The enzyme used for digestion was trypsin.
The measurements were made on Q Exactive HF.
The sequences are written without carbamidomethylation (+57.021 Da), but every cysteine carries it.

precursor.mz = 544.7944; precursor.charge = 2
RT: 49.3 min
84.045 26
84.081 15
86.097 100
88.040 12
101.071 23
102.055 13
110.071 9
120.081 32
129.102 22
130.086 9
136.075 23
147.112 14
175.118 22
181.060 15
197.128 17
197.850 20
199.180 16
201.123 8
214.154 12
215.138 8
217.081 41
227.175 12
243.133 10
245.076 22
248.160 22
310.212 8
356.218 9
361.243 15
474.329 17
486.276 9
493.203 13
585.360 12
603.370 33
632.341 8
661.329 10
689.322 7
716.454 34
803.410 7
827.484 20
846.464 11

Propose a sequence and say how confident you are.
DEQIELLTK
Estimated probability: 99%

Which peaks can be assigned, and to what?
{"y1 +K": 147.112, "y2 +T": 248.160, "y3 +L": 361.243, "y4 +L": 474.329, "y5 +E": 603.370, "y6 +I": 716.454, "b2 +DE": 245.076, "y1-H2O": 129.102, "y1-NH3": 130.086, "y5-H2O": 585.360, "y7-NH3": 827.484, "a1": 88.040, "a2": 217.081, "int(LT-H2O)": 197.128, "int(LL-CO)": 199.180, "int(LT)": 215.138, "int(LL)": 227.175, "int(IE)": 243.133, "int(IEL)": 356.218, "immonium E-H2O": 84.045, "immonium K-NH3": 84.081, "immonium L/I": 86.097, "immonium Q": 101.071, "immonium E": 102.055}

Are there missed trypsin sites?
Zero.

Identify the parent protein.
Tr-type G domain-containing protein (A0A5K4F8X9), residues 302 to 310.

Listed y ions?
y1, y2, y3, y4, y5 and y6.

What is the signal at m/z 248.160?
It is y2 at m/z 248.160: the last 2 residues (TK), charge 1+.